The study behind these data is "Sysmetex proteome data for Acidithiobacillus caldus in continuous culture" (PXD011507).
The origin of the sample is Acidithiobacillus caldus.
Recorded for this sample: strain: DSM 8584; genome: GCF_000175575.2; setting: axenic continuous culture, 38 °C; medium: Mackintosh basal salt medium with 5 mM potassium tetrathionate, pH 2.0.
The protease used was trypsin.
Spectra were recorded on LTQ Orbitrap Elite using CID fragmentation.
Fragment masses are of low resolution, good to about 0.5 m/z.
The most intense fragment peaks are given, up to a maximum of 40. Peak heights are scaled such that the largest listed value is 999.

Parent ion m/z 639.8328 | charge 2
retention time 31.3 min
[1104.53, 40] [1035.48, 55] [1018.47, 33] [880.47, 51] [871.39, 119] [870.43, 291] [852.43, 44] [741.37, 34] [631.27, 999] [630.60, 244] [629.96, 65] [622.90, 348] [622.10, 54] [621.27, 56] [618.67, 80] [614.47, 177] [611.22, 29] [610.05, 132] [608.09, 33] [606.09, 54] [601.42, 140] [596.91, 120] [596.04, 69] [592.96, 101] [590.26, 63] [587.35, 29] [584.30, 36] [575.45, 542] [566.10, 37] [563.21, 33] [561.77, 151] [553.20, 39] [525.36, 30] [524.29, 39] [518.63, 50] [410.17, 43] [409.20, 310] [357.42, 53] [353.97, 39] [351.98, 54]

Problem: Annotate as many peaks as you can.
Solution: y3 +YAR at 409.20, y4 +D at 524.29, y7 +EQV at 880.47, y9++ +LR at 575.45, b7 at 870.43, b9 +YA at 1104.53, y8-H2O at 1018.47, b7-H2O at 852.43, p-H2O++ at 631.27, y3 M+1 at 410.17, b7 M+1 at 871.39

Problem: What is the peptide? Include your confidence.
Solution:
#1 ELREQVDYAR (confidence 0.90)

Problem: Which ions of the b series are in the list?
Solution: b7 and b9.

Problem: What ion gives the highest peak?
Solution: What appears at m/z 631.27 is p-H2O++, namely the whole peptide after loss of water.